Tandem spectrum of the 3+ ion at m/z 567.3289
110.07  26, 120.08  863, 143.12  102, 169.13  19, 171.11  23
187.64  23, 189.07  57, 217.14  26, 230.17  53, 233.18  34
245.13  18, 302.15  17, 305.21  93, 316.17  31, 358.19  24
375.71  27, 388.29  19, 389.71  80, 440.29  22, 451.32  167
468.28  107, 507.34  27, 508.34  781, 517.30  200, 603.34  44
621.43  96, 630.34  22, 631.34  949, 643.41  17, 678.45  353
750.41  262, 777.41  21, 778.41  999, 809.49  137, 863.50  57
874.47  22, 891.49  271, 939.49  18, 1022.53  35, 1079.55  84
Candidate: [TMTpro]-PDNFLMGLGK[TMTpro] - confident
PTMs: a TMTpro tag on the N-terminus and a TMTpro tag on K10
Theoretical neutral mass: 1698.9624 Da
Precursor mass error: +1.4 ppm
Share of listed intensity explained: 91%
Bonds covered: 8 of 9
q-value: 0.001
Observed mass: 1698.965 Da
Stretches of unproven order: P1-D2
What each peak is: y1 451.32; y2 508.34; y3 621.43; y4 678.45; y5 809.49; b2 517.30; b3 631.34; b4 778.41; b5 891.49; b6 1022.53; b7 1079.55; b5-NH3 874.47; a3 603.34; a4 750.41; a5 863.50; internal GL-CO 143.12; internal GL 171.11; internal MG 189.07; internal LM-CO 217.14; internal LM 245.13; internal LMG 302.15; F immonium 120.08; tag ion 305.21

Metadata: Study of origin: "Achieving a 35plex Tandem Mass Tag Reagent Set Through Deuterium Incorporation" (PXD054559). Source species: Homo sapiens. Sample conditions: material: cells. Digested with trypsin. The technique used to fragment the peptides was HCD.